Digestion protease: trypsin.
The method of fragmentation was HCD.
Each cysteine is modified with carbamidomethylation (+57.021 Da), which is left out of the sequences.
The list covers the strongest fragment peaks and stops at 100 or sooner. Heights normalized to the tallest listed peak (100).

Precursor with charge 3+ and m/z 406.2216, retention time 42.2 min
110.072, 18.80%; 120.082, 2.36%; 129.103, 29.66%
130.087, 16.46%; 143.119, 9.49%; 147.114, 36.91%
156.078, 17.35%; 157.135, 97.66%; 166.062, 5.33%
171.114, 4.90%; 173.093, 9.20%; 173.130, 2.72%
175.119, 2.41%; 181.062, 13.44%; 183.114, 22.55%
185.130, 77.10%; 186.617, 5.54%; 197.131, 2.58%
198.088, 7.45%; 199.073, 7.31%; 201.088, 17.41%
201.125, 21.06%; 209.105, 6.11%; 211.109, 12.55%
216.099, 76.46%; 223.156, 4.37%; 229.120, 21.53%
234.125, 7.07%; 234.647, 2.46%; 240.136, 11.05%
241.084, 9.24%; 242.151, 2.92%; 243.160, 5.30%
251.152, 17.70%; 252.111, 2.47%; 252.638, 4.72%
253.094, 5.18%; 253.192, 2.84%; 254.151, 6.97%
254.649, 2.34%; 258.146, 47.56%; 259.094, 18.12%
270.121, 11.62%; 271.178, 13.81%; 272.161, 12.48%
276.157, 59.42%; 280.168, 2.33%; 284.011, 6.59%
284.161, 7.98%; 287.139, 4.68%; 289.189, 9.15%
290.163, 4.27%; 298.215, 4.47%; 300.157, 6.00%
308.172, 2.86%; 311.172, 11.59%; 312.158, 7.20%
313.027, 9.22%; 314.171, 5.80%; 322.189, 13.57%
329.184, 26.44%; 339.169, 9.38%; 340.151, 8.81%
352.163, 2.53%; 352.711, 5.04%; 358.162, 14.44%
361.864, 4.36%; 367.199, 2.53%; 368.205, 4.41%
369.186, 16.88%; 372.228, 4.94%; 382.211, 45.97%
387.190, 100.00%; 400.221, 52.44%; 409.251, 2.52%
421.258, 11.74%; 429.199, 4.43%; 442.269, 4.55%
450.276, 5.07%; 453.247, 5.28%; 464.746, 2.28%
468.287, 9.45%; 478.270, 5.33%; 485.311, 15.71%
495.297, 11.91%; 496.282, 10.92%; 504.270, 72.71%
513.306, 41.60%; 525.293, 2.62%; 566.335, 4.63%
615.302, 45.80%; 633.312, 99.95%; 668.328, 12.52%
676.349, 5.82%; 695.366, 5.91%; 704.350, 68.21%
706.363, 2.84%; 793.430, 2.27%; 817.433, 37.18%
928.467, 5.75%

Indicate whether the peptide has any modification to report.
None.

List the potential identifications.
ALSQLAEVEEK
Estimated probability: 99%

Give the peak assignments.
129.103 = y1-H2O+, 130.087 = y1-NH3+, 147.114 = y1+, 157.135 = a2+, 173.093 = int AE-CO, 173.130 = int LS-CO, 183.114 = int LS-H2O, 185.130 = b2+, 198.088 = int SQ-H2O, 201.088 = int AE, 201.125 = int LS, 211.109 = int EV-H2O, 216.099 = int SQ, 229.120 = int EV, 241.084 = int EE-H2O, 242.151 = int QL, 252.638 = y4++, 254.151 = b3-H2O+, 258.146 = y2-H2O+, 259.094 = int EE, 272.161 = b3+, 276.157 = y2+, 300.157 = int AEV, 311.172 = int LSQ-H2O, 314.171 = int LAE, 329.184 = int LSQ, 340.151 = int EVE-H2O, 358.162 = int EVE, 372.228 = a4+, 382.211 = b4-H2O+, 387.190 = y3-H2O+, 400.221 = b4+, 429.199 = int AEVE, 442.269 = int LSQL, 485.311 = a5+, 495.297 = b5-H2O+, 496.282 = b5-NH3+, 504.270 = y4+, 513.306 = b5+, 566.335 = b6-H2O+, 615.302 = y5-H2O+, 633.312 = y5+, 704.350 = y6+, 817.433 = y7+, 928.467 = y8-NH3+

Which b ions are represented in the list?
b2, b3, b4 and b5.

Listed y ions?
y1, y2, y4, y5, y6 and y7.

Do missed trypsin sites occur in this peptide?
No.